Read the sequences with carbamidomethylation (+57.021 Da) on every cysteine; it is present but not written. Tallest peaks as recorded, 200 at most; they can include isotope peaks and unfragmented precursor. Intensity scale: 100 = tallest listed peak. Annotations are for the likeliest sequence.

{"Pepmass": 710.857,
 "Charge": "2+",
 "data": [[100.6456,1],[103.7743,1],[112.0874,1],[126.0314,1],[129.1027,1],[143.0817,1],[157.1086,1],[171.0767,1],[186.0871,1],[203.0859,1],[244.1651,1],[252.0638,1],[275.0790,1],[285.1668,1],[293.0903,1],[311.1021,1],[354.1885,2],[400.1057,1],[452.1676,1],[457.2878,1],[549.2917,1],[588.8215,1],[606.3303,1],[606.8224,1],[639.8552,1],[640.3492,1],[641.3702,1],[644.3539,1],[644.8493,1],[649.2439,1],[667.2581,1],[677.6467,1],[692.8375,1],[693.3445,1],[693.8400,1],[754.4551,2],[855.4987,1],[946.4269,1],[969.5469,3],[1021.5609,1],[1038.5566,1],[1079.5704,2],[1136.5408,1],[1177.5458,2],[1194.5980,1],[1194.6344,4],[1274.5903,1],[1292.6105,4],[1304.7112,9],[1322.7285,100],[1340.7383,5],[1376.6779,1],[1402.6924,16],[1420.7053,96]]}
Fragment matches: y(2) (244.17); y(4) (457.29); y(7) (754.46); y(8) (855.50); y(10) (969.55); y(11) (1136.54); b(2) (285.17); b(3) (452.17); b(6) (667.26); b(11) (1177.55); b(12) (1274.59); y(1)-H2O (129.10); y(11)-H3PO4 (1038.56); b(3)-H3PO4 (354.19); b(6)-H2O (649.24); b(9)-H2O (946.43); b(11)-H3PO4 (1079.57); b(12)-H3PO4++ (588.82); precursor (1420.71); imm. R-NH3 (112.09)
Proposed peptides: {"RQS(+79.97)GGTPTVGRPK": "85%", "something else": "15%"}
Mods: phosphorylation on S3
Chemical formula: C55H98N21O21P
Matched intensity: 43%
Backbone bonds with an ion: 7 of 12
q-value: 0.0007
Source protein: Dynein light intermediate chain (A0A913XXY4)
Protein positions: 383-395
Neutral mass: 1419.699 Da
Order not fixed by the main ion series: R1-Q2, P7-V9, G10-R11

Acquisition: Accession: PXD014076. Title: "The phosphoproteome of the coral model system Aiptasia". Source organism: Exaiptasia diaphana. Experimental condition: material: whole anemones; extract: TiO2 phosphopeptide enrichment after high pH fractionation. Digestion was done with trypsin. Fragments with a clear isotope pattern were recalculated as singly charged ions.